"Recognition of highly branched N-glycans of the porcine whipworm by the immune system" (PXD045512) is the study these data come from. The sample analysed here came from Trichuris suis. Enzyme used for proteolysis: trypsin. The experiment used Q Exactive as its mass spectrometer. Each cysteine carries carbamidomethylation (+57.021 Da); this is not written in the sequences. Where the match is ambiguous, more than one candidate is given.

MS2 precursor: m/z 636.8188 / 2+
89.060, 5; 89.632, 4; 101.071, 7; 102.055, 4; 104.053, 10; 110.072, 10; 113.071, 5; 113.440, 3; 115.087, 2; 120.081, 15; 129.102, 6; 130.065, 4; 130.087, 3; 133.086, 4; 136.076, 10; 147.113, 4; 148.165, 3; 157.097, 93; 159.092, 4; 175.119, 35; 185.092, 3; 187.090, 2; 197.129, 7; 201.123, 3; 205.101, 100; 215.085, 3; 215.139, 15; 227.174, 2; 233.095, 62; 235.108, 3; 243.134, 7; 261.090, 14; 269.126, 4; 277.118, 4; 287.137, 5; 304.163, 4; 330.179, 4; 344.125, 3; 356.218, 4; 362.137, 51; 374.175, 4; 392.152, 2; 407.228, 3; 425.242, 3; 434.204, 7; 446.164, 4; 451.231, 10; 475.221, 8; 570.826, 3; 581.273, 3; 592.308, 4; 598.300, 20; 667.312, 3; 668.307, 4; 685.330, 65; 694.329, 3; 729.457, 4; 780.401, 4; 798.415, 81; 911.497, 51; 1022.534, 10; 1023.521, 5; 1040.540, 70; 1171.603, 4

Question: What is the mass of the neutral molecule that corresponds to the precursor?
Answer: First m/z − 1.00728, then × 2: 1271.623 Da.

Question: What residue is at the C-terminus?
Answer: It is arginine (R).

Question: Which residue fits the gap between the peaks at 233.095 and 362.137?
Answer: The spacing of 129.042 matches glutamate (E), whose residue mass is 129.043.

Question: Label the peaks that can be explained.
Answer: 102.055 -> immonium E; 104.053 -> immonium M; 120.081 -> immonium F; 175.119 -> y1; 201.123 -> int LS; 205.101 -> a2; 215.085 -> b2-H2O; 215.139 -> int EI-CO; 227.174 -> int IL; 233.095 -> b2; 235.108 -> int SF; 243.134 -> int EI; 261.090 -> int ME; 277.118 -> int FE; 287.137 -> y2-NH3; 304.163 -> y2; 344.125 -> b3-H2O; 356.218 -> int EIL; 362.137 -> b3; 374.175 -> int MEI; 434.204 -> y3-NH3; 451.231 -> y3; 475.221 -> b4; 581.273 -> y4-NH3; 598.300 -> y4; 667.312 -> y5-H2O; 668.307 -> y5-NH3; 685.330 -> y5; 780.401 -> y6-H2O; 798.415 -> y6; 911.497 -> y7; 1022.534 -> y8-H2O; 1023.521 -> y8-NH3; 1040.540 -> y8

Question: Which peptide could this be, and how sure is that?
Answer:
* TMEILSFFER [almost certain]